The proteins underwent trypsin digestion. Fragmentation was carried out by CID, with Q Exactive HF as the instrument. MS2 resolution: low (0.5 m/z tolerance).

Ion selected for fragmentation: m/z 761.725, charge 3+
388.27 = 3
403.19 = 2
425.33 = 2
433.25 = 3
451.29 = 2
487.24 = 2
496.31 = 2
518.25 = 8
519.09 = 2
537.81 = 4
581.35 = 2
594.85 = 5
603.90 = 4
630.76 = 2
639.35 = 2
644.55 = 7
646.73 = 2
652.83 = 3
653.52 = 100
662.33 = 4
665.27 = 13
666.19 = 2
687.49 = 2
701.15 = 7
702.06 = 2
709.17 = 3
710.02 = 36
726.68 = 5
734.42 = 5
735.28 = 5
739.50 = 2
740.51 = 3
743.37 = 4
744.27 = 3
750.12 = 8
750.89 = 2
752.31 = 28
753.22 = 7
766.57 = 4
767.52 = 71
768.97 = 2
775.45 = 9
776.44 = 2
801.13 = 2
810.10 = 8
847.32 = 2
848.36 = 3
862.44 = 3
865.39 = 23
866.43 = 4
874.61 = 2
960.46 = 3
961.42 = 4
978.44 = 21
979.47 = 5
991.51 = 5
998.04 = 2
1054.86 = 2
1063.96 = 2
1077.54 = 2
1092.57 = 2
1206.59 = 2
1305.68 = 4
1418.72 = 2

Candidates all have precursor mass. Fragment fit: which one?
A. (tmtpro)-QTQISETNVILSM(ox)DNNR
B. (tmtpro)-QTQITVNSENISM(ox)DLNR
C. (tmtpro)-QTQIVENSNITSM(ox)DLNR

A fits best.

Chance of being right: 99%
Annotated peaks: 403.19 y3, 433.25 b1, 518.25 y4, 519.09 y4 isotope, 594.85 b8-H2O++, 603.90 b8++, 646.73 y11++, 653.52 b9++, 662.33 b3, 665.27 y5, 666.19 y5 isotope, 710.02 b10++, 735.28 y6-NH3, 752.31 y6, 753.22 y6 isotope, 766.57 b11++, 775.45 b4, 776.44 b4 isotope, 810.10 b12++, 848.36 y7-NH3, 862.44 b5, 865.39 y7, 874.61 b13-H2O++, 960.46 y8-H2O, 961.42 y8-NH3, 978.44 y8, 979.47 y8 isotope, 991.51 b6, 998.04 b15++, 1077.54 y9, 1092.57 b7, 1206.59 b8, 1305.68 b9